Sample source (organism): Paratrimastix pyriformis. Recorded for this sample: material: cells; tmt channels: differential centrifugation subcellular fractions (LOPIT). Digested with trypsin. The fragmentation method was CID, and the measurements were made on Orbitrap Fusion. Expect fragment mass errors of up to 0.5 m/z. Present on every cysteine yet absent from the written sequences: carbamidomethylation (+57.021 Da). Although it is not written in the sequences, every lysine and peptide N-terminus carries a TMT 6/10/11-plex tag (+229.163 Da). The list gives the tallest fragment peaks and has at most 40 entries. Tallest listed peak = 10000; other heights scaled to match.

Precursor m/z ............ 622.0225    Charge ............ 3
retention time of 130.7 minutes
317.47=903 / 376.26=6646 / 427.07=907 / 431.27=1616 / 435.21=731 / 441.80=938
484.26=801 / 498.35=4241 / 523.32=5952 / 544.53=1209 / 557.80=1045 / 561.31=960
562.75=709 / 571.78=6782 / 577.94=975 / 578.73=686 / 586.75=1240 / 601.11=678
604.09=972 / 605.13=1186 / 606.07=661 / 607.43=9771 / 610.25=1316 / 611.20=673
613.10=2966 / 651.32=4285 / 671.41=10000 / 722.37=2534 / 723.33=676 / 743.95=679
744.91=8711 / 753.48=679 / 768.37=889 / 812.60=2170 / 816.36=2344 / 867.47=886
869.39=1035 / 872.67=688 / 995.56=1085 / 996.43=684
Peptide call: HPDFVGLFAQFK, 0.99
Formula: C85[13C]8H136N18[15N]2O20
Precursor error: +0.4 ppm
Cleavages seen: 6 of 11
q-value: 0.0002
Taxon: Paratrimastix pyriformis
Observed mass: 1863.046 Da
Residues the ladder does not order: H1-G6
Annotation: y1 376.26, y5^2 435.21, b6^2 441.80, b7^2 498.35, y2 523.32, b8-H2O^2 562.75, b8^2 571.78, b9^2 607.43, y3 651.32, b10^2 671.41, y4 722.37, y4 13C 723.33, b11^2 744.91, y5 869.39, b7 995.56, b7 13C 996.43